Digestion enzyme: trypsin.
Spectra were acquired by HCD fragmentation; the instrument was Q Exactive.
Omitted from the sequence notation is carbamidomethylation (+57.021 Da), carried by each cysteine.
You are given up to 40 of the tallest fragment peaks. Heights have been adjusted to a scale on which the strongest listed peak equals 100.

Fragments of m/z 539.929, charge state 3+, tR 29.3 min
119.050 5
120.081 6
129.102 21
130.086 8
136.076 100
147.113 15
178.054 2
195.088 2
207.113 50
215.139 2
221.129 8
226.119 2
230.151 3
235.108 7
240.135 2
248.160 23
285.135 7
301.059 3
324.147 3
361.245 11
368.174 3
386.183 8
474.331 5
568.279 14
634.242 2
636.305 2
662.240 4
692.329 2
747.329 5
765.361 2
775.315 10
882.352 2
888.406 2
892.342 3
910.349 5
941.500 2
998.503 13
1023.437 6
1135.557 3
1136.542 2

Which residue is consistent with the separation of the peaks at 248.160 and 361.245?
The gap is 113.085, which matches leucine or isoleucine (L/I), residue mass 113.084.

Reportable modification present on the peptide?
No reportable modification.

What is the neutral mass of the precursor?
It is 1616.765 Da, since (m/z − 1.00728) × 3 gives that value.

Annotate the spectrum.
y1	147.113
y2	248.160
y3	361.245
y4	474.331
y9	998.503
y10	1135.557
y10++	568.279
y12++	692.329
b2	235.108
y1-H2O	129.102
y1-NH3	130.086
y2-H2O	230.151
y13-NH3++	765.361
a2	207.113
HG internal	195.088
LT internal	215.139
FH internal	285.135
TFH-H2O internal	368.174
TFH internal	386.183
imm F	120.081
imm Y	136.076

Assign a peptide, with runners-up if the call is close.
* AYTFHGGCSYILTK [0.99]

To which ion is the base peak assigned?
m/z 136.076: imm Y, the immonium ion of tyrosine.